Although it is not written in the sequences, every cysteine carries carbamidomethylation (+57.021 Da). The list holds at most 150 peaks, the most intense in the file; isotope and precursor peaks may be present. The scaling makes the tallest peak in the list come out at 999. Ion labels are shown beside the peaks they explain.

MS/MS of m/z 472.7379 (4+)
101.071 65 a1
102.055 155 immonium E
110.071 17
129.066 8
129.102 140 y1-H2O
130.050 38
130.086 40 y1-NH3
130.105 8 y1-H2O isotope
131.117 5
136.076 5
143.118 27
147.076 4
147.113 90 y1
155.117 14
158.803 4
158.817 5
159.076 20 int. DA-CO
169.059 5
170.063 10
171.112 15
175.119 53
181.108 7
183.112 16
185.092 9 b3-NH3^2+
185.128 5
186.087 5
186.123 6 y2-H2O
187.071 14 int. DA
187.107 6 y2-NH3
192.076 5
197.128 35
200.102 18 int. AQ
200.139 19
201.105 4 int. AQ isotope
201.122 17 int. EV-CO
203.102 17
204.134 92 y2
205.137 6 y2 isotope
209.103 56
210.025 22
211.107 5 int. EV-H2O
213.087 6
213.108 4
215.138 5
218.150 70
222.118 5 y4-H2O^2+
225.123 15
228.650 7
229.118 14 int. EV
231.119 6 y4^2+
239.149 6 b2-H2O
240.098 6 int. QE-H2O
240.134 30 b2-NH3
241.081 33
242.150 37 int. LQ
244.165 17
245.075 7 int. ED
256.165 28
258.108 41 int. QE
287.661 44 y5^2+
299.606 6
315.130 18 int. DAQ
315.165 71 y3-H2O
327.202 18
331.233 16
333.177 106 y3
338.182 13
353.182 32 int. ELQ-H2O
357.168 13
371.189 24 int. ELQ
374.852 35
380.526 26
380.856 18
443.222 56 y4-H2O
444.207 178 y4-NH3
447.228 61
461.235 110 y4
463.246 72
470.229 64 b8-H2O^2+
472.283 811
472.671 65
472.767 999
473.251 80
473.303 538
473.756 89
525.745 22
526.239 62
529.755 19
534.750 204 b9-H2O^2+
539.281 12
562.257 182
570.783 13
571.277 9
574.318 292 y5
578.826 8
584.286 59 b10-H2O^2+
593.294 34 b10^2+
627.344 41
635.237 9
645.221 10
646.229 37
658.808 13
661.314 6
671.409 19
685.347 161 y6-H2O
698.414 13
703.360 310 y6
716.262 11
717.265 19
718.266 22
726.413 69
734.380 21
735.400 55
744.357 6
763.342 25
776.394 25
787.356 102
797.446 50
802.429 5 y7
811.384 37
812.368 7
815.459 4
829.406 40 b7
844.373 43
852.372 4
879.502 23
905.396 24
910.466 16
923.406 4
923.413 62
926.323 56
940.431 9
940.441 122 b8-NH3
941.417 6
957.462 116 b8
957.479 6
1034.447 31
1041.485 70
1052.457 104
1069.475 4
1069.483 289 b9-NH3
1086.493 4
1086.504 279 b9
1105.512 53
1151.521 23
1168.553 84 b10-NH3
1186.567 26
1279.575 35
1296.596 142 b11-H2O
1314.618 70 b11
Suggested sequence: QKEKEDAQEVELQEGK
How sure: confident
Mass error: +0.2 ppm | Share of listed intensity explained: 43% | Bond coverage: 9 of 15 | Precursor neutral mass: 1886.922 Da | Order not fixed by the main ion series: Q1-A7

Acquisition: Organism of origin: Homo sapiens. Sample conditions: strain: HCT116; material: cells; treatment: DSP crosslinking; extract: immunoprecipitation, on-bead tryptic digest. Protein cleavage by trypsin. Instrument used: Q Exactive Plus. Fragment m/z values are singly charged equivalents where a charge could be assigned, and as recorded otherwise.